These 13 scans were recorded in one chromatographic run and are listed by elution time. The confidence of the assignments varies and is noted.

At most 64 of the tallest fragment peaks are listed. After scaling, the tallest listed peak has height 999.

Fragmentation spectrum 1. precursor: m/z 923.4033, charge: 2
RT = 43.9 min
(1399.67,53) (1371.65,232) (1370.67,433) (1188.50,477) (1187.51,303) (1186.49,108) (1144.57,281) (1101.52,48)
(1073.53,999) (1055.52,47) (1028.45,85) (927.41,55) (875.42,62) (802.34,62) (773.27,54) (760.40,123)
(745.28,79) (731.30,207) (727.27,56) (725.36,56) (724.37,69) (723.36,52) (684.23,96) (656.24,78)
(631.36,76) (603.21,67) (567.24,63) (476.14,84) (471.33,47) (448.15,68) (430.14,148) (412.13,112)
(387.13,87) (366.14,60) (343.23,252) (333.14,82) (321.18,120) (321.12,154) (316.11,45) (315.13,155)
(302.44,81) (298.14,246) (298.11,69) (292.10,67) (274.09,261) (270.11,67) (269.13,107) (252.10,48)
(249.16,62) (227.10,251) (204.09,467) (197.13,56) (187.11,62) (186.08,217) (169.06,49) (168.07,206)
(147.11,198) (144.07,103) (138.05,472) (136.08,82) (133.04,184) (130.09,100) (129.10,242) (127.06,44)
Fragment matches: 147.11 -> y1; 343.23 -> y3; 471.33 -> y4; 631.36 -> y5; 760.40 -> y6; 875.42 -> y7; 1073.53 -> y9; 1144.57 -> y10; 1370.67 -> y12; 316.11 -> b3; 476.14 -> b4; 773.27 -> b7; 129.10 -> y1-H2O; 130.09 -> y1-NH3; 1055.52 -> y9-H2O; 169.06 -> b2-H2O; 298.11 -> b3-H2O; 684.23 -> b6-H2O; 448.15 -> a4; 745.28 -> a7; 298.14 -> internal PEA; 387.13 -> internal T[Formyl]C[Carbamidomethyl]P; 603.21 -> internal PTDEC[Carbamidomethyl]; 731.30 -> internal PTDEC[Carbamidomethyl]K; 133.04 -> immonium C(cam)
Possible identities:
* EGT[Formyl]C[Carbamidomethyl]PEAPTDEC[Carbamidomethyl]KPVK, 75%
* [Formyl]-EGTC[Carbamidomethyl]PEAPTDEC[Carbamidomethyl]KPVK, 10%
Precursor neutral mass: 1844.792 Da

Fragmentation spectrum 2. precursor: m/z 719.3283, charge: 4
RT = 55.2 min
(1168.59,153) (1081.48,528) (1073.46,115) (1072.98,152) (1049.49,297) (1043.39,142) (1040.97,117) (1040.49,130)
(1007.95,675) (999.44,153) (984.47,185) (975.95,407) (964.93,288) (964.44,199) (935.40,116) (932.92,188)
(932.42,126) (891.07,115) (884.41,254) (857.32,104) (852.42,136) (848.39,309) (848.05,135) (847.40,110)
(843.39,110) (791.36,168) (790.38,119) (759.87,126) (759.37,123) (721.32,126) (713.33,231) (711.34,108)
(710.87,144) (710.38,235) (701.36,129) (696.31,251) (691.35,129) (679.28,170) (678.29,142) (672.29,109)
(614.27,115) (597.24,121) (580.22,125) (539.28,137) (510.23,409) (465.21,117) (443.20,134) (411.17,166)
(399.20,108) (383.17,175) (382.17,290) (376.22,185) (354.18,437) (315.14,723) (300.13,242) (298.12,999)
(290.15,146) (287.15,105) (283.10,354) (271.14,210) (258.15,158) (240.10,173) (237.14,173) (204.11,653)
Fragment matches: 376.22 -> y3; 539.28 -> y4; 790.38 -> y6; 984.47 -> y7; 1168.59 -> y9; 791.36 -> y12 2+; 884.41 -> y14 2+; 964.44 -> y15 2+; 1007.95 -> y16 2+; 672.29 -> y16 3+; 1081.48 -> y17 2+; 721.32 -> y17 3+; 315.14 -> b2; 443.20 -> b3; 614.27 -> b5; 713.33 -> b6; 258.15 -> y2-NH3; 759.37 -> y12-CH4SO 2+; 852.42 -> y14-CH4SO 2+; 932.42 -> y15-CH4SO 2+; 975.95 -> y16-CH4SO 2+; 999.44 -> y16-NH3 2+; 1049.49 -> y17-CH4SO 2+; 1072.98 -> y17-NH3 2+; 298.12 -> b2-NH3; 597.24 -> b5-NH3; 696.31 -> b6-NH3; 843.39 -> b7-NH3; 287.15 -> a2; 271.14 -> internal GNV; 300.13 -> internal QGN; 399.20 -> internal QGNV; 759.87 -> y12-CH4SO 2+ isotope; 932.92 -> y15-CH4SO 2+ isotope
Possible identities:
* WQQGNVFSC[Carbamidomethyl]SVM[Oxidation]HEALH[Carbamidomethyl]NHYTQK, 40%
* WQQGNVFSC[Carbamidomethyl]SVM[Oxidation]HEALHNH[Carbamidomethyl]YTQK, 30%
Precursor neutral mass: 2873.284 Da

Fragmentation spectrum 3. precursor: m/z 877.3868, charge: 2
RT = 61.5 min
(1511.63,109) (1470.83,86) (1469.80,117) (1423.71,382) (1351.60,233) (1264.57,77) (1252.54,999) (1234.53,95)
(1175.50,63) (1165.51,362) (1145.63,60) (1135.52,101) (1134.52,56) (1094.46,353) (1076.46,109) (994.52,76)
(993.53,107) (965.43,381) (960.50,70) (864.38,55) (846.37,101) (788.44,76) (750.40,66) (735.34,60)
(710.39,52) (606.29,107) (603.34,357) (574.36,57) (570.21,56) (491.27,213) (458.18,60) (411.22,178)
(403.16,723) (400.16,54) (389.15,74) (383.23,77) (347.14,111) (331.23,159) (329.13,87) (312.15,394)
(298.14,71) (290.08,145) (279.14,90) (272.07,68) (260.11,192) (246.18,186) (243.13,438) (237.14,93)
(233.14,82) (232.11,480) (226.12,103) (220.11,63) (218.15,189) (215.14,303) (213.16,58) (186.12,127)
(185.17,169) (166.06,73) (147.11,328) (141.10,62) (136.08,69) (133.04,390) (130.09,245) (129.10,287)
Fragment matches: 147.11 -> y1; 218.15 -> y2; 331.23 -> y3; 491.27 -> y4; 606.29 -> y5; 735.34 -> y6; 864.38 -> y7; 965.43 -> y8; 1094.46 -> y9; 1165.51 -> y10; 1252.54 -> y11; 1351.60 -> y12; 1511.63 -> y13; 243.13 -> b2; 403.16 -> b3; 129.10 -> y1-H2O; 130.09 -> y1-NH3; 846.37 -> y7-H2O; 1076.46 -> y9-H2O; 1234.53 -> y11-H2O; 215.14 -> a2; 232.11 -> internal C[Carbamidomethyl]V-CO; 260.11 -> internal C[Carbamidomethyl]V; 272.07 -> internal EC[Carbamidomethyl]-H2O; 290.08 -> internal EC[Carbamidomethyl]; 329.13 -> internal C[Carbamidomethyl]VS-H2O; 347.14 -> internal C[Carbamidomethyl]VS; 389.15 -> internal EC[Carbamidomethyl]V; 133.04 -> immonium C(cam)
Possible identities:
* IEC[Carbamidomethyl]VSAETT[Formyl]EDC[Carbamidomethyl]IAK, 85%
Modified residues: carbamidomethylation on C3, formylation on T9 and carbamidomethylation on C12; Error: +2.5 ppm; Precursor neutral mass: 1752.759 Da

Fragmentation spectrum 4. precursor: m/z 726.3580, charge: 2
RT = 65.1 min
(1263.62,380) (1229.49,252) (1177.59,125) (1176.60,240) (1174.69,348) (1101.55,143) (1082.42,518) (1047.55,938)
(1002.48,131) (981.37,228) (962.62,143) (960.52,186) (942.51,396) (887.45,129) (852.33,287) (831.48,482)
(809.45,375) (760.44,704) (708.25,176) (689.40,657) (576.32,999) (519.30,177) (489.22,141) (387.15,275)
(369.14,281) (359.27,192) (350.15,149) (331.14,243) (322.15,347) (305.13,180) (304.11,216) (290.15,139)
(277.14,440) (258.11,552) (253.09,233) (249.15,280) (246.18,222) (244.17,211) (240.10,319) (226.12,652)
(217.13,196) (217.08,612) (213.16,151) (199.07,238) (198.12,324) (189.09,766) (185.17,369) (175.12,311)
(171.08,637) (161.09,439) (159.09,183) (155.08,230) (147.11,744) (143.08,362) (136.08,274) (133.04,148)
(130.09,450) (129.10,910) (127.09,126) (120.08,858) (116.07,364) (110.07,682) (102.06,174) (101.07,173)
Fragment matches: 147.11 -> y1; 246.18 -> y2; 359.27 -> y3; 519.30 -> y4; 576.32 -> y5; 689.40 -> y6; 760.44 -> y7; 831.48 -> y8; 960.52 -> y9; 1047.55 -> y10; 1176.60 -> y11; 1263.62 -> y12; 189.09 -> b2; 129.10 -> y1-H2O; 130.09 -> y1-NH3; 942.51 -> y9-H2O; 171.08 -> b2-H2O; 258.11 -> b3-H2O; 387.15 -> b4-H2O; 161.09 -> a2; 143.08 -> internal AA; 185.17 -> internal LV-CO; 199.07 -> internal SE-H2O; 213.16 -> internal LV; 217.08 -> internal SE; 304.11 -> internal SES; 331.14 -> internal LGC[Carbamidomethyl]; 102.06 -> immonium E; 133.04 -> immonium C(cam)
Possible identities:
* STSEST[Formyl]AALGC[Carbamidomethyl]LVK, 85%
* STSES[Formyl]TAALGC[Carbamidomethyl]LVK, 5%
Modified residues: formylation on T6 and carbamidomethylation on C11; Error: +2.8 ppm; Precursor neutral mass: 1450.701 Da

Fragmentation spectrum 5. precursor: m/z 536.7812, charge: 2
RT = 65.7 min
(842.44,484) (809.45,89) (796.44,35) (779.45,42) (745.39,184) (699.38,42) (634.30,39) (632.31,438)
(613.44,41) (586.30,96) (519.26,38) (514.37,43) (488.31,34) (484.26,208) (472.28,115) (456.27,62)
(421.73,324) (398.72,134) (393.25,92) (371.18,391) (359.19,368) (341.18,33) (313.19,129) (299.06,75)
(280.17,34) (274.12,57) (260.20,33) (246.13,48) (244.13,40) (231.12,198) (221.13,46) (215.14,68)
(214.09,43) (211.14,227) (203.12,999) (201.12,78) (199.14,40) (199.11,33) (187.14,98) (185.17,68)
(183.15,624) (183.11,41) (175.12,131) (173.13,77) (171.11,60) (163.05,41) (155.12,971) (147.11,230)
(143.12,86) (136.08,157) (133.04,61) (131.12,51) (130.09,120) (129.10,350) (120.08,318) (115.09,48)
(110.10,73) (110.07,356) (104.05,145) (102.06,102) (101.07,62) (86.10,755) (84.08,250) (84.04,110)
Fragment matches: 147.11 -> y1; 359.19 -> y3; 472.28 -> y4; 632.31 -> y5; 745.39 -> y6; 842.44 -> y7; 421.73 -> y7 2+; 231.12 -> b2; 129.10 -> y1-H2O; 130.09 -> y1-NH3; 244.13 -> y2-H2O; 341.18 -> y3-H2O; 203.12 -> a2; 183.15 -> internal PI-CO; 211.14 -> internal PI; 246.13 -> internal IC[Carbamidomethyl]-CO; 274.12 -> internal IC[Carbamidomethyl]; 371.18 -> internal PIC[Carbamidomethyl]; 484.26 -> internal PIC[Carbamidomethyl]L; 84.08 -> immonium K-NH3; 86.10 -> immonium L/I; 104.05 -> immonium M; 133.04 -> immonium C(cam)
Possible identities:
* VMPIC[Carbamidomethyl]LPS[Formyl]K, 90%
Modified residues: carbamidomethylation on C5 and formylation on S8; Error: +2.0 ppm; Precursor neutral mass: 1071.548 Da

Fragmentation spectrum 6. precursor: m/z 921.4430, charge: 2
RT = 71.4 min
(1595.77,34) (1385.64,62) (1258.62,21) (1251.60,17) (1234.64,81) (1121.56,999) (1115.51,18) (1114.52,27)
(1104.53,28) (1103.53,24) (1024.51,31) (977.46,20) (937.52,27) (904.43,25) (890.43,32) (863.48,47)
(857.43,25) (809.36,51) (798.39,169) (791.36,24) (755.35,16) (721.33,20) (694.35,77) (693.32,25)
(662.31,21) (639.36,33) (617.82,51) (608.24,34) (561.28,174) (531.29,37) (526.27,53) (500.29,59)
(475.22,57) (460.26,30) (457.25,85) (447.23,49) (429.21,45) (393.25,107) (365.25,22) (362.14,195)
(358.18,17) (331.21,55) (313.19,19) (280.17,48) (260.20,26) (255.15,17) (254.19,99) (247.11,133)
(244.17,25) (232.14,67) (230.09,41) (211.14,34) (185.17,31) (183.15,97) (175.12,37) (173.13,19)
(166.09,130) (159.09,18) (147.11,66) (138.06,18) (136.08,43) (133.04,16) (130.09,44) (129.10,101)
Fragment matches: 175.12 -> y1; 232.14 -> y2; 331.21 -> y3; 460.26 -> y4; 531.29 -> y5; 694.35 -> y6; 1024.51 -> y9; 1121.56 -> y10; 561.28 -> y10 2+; 1234.64 -> y11; 617.82 -> y11 2+; 1385.64 -> y12; 693.32 -> y12 2+; 1595.77 -> y14; 798.39 -> y14 2+; 247.11 -> b2; 457.25 -> b4; 608.24 -> b5; 721.33 -> b6; 791.36 -> y7-H2O; 1103.53 -> y10-H2O; 1104.53 -> y10-NH3; 280.17 -> b3-CH4SO; 393.25 -> b4-CH4SO; 183.15 -> internal PI-CO; 211.14 -> internal PI; 313.19 -> internal PSK; 358.18 -> internal M[Oxidation]PI; 362.14 -> internal PIC[Trioxidation]; 475.22 -> internal PIC[Trioxidation]L; 662.31 -> internal PSKDYA; 136.08 -> immonium Y
Possible identities:
* VM[Oxidation]PIC[Trioxidation]LPSKDYAEVGR, 90%
Modified residues: oxidation on M2 and trioxidation on C5; Error: +0.8 ppm; Precursor neutral mass: 1840.871 Da

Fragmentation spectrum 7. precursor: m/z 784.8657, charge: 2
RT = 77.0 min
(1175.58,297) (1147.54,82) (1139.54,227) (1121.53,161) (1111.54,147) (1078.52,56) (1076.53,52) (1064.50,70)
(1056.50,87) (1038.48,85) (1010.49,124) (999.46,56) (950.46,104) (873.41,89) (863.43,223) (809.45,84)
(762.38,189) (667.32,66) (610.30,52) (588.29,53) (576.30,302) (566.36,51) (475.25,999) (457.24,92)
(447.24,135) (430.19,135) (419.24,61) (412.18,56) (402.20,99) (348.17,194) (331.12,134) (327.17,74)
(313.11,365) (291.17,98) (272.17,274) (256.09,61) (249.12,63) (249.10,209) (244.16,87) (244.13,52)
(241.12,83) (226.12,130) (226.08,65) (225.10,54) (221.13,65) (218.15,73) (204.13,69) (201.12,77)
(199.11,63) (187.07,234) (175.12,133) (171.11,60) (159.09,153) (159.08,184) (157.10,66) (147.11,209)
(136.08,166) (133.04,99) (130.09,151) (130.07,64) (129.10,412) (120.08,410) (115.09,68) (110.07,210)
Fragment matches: 147.11 -> y1; 204.13 -> y2; 291.17 -> y3; 475.25 -> y5; 576.30 -> y6; 762.38 -> y7; 863.43 -> y8; 1010.49 -> y9; 1139.54 -> y10; 187.07 -> b2; 331.12 -> b4; 430.19 -> b5; 129.10 -> y1-H2O; 130.09 -> y1-NH3; 457.24 -> y5-H2O; 1121.53 -> y10-H2O; 256.09 -> b3-H2O; 313.11 -> b4-H2O; 412.18 -> b5-H2O; 159.08 -> a2; 402.20 -> a5; 157.10 -> internal GV; 171.11 -> internal TP-CO; 199.11 -> internal TP; 221.13 -> internal FT-CO; 226.12 -> internal SGV-H2O; 244.13 -> internal SGV; 249.12 -> internal FT; 120.08 -> immonium F; 159.09 -> immonium W
Possible identities:
* DASGVT[Formyl]FTWTPSSGK, 90%
Modified residues: formylation on T6; Error: +0.9 ppm; Precursor neutral mass: 1567.717 Da

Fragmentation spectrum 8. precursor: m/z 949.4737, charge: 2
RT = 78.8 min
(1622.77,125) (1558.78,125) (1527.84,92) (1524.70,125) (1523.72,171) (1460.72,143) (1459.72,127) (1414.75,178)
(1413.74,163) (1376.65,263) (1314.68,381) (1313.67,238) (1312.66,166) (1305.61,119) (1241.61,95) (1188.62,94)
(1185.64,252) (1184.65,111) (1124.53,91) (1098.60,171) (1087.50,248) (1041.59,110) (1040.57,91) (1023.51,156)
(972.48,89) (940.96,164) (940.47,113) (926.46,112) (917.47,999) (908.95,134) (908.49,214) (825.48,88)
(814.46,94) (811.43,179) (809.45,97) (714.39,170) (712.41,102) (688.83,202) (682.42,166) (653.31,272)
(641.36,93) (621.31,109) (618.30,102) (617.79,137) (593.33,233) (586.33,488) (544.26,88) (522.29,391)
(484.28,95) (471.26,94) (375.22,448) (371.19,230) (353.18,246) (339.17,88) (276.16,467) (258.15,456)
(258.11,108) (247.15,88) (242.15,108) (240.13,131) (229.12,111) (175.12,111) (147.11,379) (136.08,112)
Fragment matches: 147.11 -> y1; 276.16 -> y2; 375.22 -> y3; 522.29 -> y4; 593.33 -> y5; 811.43 -> y7; 926.46 -> y8; 258.11 -> b2; 371.19 -> b3; 972.48 -> b8; 1087.50 -> b9; 544.26 -> b9 2+; 617.79 -> b10 2+; 1305.61 -> b11; 653.31 -> b11 2+; 1376.65 -> b12; 688.83 -> b12 2+; 1523.72 -> b13; 1622.77 -> b14; 258.15 -> y2-H2O; 353.18 -> b3-H2O; 940.47 -> prec-H2O 2+; 940.96 -> prec-NH3 2+; 229.12 -> internal VE; 242.15 -> internal QL; 247.15 -> internal FV
Possible identities:
* EQLKAVM[Carbamidomethyl]DDFAAFVEK, 55%
* EQLK[Carbamidomethyl]AVMDDFAAFVEK, 10%
* EQLKAVMD[Carbamidomethyl]DFAAFVEK, 10%
Precursor neutral mass: 1896.933 Da

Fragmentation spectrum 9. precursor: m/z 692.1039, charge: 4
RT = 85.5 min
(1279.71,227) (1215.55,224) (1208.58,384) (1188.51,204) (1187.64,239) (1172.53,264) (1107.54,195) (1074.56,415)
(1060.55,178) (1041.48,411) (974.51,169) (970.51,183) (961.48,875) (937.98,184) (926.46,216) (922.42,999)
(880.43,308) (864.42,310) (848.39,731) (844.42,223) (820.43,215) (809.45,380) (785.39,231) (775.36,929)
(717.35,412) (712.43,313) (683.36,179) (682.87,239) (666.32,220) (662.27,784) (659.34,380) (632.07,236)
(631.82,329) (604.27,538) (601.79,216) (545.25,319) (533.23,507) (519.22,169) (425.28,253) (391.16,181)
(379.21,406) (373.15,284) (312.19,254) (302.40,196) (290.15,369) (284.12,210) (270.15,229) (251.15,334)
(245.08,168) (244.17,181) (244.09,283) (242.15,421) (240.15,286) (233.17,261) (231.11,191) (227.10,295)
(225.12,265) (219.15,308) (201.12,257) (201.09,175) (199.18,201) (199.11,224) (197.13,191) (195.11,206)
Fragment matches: 290.15 -> y2; 533.23 -> y4; 662.27 -> y5; 775.36 -> y6; 922.42 -> y7; 844.42 -> y13 2+; 242.15 -> b2; 379.21 -> b3; 864.42 -> b7; 225.12 -> b2-NH3; 717.35 -> b6-H2O; 1060.55 -> b9-H2O; 820.43 -> b14-H2O 2+
Possible identities:
* LQHLENELTHDIITK[Carboxymethyl]FLENEDR, 35%
Precursor neutral mass: 2764.386 Da

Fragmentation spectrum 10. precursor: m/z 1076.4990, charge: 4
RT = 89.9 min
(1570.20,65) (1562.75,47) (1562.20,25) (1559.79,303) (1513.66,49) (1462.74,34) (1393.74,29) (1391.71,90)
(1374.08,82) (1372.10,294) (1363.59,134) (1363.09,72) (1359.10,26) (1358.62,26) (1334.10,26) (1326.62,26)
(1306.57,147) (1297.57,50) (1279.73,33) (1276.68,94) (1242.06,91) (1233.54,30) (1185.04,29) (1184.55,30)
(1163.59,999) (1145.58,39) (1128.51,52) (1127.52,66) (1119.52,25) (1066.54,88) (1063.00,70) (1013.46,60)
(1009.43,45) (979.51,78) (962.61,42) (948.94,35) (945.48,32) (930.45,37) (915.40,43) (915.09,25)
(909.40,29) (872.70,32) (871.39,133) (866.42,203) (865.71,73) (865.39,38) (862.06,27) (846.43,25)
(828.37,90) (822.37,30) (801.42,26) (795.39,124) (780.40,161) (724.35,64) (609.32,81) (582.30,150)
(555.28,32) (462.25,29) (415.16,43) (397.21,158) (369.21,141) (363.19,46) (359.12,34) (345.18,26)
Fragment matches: 363.19 -> y3; 462.25 -> y4; 609.32 -> y5; 724.35 -> y6; 795.39 -> y7; 866.42 -> y8; 979.51 -> y9; 1066.54 -> y10; 1163.59 -> y11; 582.30 -> y11 2+; 1276.68 -> y12; 1391.71 -> y13; 1462.74 -> y14; 1559.79 -> y15; 780.40 -> y15 2+; 1185.04 -> b19 2+; 915.40 -> b22 3+; 345.18 -> y3-H2O; 1145.58 -> y11-H2O; 1233.54 -> b20-H2O 2+; 1363.59 -> b22-H2O 2+; 359.12 -> internal END; 369.21 -> internal PSLA; 397.21 -> internal PADL; 415.16 -> internal MPAD; 555.28 -> internal PSLAAD
Possible identities:
* [Acetyl]-EC[Carbamidomethyl]C[Carbamidomethyl]EKPLLEKSHC[Carbamidomethyl]IAEVENDEMPADLPSLAADFVESK, 25%
* EC[Carbamidomethyl]C[Carbamidomethyl]EK[Acetyl]PLLEKSHC[Carbamidomethyl]IAEVENDEMPADLPSLAADFVESK, 5%
* EC[Carbamidomethyl]C[Carbamidomethyl]EKPLLEK[Acetyl]SHC[Carbamidomethyl]IAEVENDEMPADLPSLAADFVESK, 5%
Precursor neutral mass: 4301.967 Da

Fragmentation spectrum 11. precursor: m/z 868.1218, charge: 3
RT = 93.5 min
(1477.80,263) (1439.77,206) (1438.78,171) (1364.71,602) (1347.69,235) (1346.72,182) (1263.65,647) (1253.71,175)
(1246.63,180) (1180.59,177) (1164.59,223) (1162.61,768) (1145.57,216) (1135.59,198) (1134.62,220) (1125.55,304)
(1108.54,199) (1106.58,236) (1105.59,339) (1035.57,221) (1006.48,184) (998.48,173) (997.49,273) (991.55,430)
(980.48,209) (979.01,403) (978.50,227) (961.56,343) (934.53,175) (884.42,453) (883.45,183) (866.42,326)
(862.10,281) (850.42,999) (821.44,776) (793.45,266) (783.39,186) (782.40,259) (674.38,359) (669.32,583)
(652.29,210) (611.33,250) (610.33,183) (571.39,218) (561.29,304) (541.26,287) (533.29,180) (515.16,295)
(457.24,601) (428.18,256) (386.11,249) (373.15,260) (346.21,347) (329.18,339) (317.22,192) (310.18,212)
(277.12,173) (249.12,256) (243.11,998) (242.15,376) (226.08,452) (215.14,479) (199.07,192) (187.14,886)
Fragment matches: 317.22 -> y3; 561.29 -> y5; 674.38 -> y6; 821.44 -> y7; 934.53 -> y8; 991.55 -> y9; 1105.59 -> y10; 1162.61 -> y11; 1263.65 -> y12; 1364.71 -> y13; 1477.80 -> y14; 215.14 -> b2; 329.18 -> b3; 457.24 -> b4; 669.32 -> b6; 884.42 -> b8; 997.49 -> b9; 1125.55 -> b10; 1145.57 -> y11-NH3; 1246.63 -> y12-NH3; 1347.69 -> y13-NH3; 652.29 -> b6-NH3; 980.48 -> b9-NH3; 1108.54 -> b10-NH3; 187.14 -> a2; 862.10 -> prec-H2O 3+; 242.15 -> internal QL; 243.11 -> internal NQ; 428.18 -> internal QPDS; 541.26 -> internal PDSQL
Possible identities:
* TLNQPDSQLQLTTGNGLFLS[Formyl]EGLK, 85%
Modified residues: formylation on S20; Error: +5.7 ppm; Precursor neutral mass: 2601.344 Da

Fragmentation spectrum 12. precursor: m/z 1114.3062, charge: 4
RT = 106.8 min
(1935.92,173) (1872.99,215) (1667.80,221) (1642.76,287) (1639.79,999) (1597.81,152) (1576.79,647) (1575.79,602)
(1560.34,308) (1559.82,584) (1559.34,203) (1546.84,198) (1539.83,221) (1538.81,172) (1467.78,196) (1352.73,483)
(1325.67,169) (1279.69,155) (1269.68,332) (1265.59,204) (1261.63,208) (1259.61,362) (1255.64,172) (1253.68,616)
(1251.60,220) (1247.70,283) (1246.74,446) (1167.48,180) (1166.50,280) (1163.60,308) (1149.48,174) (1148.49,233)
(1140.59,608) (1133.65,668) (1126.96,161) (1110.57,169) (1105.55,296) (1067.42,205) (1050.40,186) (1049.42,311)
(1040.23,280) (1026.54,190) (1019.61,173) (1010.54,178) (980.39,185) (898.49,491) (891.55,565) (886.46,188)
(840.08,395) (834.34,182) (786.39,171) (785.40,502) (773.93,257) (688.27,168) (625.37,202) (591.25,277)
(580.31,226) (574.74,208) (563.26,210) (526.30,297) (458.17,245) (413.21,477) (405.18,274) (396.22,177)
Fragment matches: 891.55 -> y7; 1019.61 -> y8; 1133.65 -> y9; 1246.74 -> y10; 1546.84 -> y12; 773.93 -> y12 2+; 1269.68 -> y21 2+; 1559.34 -> y27 2+; 405.18 -> b4; 591.25 -> b5; 834.34 -> b7; 688.27 -> b6-NH3; 563.26 -> a5
Possible identities:
* AGFEWNEDGAGTTPSPGLQPAHLTFPLDYHLNQPFIFVLR with an M+1 precursor, 30%
* AGFEWNEDGAGTTPSPGLQ[Deamidated]PAHLTFPLDYHLNQPFIFVLR, 25%
Precursor neutral mass: 4453.196 Da (M+1 peak)

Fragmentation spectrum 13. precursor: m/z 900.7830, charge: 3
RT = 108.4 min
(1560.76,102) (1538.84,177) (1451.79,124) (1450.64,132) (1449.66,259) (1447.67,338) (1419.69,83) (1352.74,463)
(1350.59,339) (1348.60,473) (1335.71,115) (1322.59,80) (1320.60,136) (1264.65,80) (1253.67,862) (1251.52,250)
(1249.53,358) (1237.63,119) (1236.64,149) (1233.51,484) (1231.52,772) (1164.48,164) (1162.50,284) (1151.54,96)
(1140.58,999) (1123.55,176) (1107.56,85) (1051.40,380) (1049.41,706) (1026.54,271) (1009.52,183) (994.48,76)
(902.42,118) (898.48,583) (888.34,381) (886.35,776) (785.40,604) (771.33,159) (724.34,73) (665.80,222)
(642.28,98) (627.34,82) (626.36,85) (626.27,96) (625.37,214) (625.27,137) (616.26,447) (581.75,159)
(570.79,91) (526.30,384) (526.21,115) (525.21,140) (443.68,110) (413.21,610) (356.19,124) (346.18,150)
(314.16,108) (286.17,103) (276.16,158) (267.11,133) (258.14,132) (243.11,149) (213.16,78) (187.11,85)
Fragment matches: 276.16 -> y2; 413.21 -> y3; 526.30 -> y4; 625.37 -> y5; 785.40 -> y6; 898.48 -> y7; 1026.54 -> y8; 1140.58 -> y9; 570.79 -> y9 2+; 1253.67 -> y10; 627.34 -> y10 2+; 1352.74 -> y11; 1451.79 -> y12; 1538.84 -> y13; 314.16 -> b2; 642.28 -> b5; 771.33 -> b6; 886.35 -> b7; 443.68 -> b7 2+; 1049.41 -> b8; 525.21 -> b8 2+; 1162.50 -> b9; 581.75 -> b9 2+; 1249.53 -> b10; 625.27 -> b10 2+; 1348.60 -> b11; 1447.67 -> b12; 724.34 -> b12 2+; 1560.76 -> b13; 258.14 -> y2-H2O; 1009.52 -> y8-NH3; 1123.55 -> y9-NH3; 1236.64 -> y10-NH3; 1335.71 -> y11-NH3; 1231.52 -> b10-H2O; 616.26 -> b10-H2O 2+; 665.80 -> b11-H2O 2+; 1320.60 -> a11; 187.11 -> internal SV; 213.16 -> internal VL; 243.11 -> internal NQ; 267.11 -> internal HE; 286.17 -> internal SVV; 356.19 -> internal LNQ
Possible identities:
* [Delta:H(2)C(2)]-RMPC[Carbamidomethyl]AEDYLSVVLNQLC[Carbamidomethyl]VLHEK, 55%
Precursor neutral mass: 2699.327 Da

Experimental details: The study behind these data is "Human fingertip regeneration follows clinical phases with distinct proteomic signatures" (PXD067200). organism=Homo sapiens. Wound fluid proteins separated by gel; gel regions excised, reduced, alkylated, in-gel trypsin digested; retention time peptide standards spiked; nano-LC with trap column, 90 min gradient; Q Exactive HF data-dependent acquisition, label-free. Sample conditions: material: wound fluid; clinical group: fingertip amputation wound; treatment: silicone finger cap. Digestion protease: trypsin. Recorded on Q Exactive HF.